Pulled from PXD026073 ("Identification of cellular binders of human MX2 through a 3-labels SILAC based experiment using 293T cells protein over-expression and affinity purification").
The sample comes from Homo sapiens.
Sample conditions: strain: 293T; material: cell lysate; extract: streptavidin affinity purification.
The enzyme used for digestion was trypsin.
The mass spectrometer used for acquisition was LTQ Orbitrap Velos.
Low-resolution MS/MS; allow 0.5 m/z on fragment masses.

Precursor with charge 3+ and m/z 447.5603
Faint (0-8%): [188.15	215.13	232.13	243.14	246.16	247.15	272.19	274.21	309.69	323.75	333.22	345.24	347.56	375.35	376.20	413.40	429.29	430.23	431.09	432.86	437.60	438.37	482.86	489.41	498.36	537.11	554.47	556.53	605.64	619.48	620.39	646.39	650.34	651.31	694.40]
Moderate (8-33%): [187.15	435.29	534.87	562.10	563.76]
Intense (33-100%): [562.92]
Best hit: unidentified
Measured neutral mass: 1339.659 Da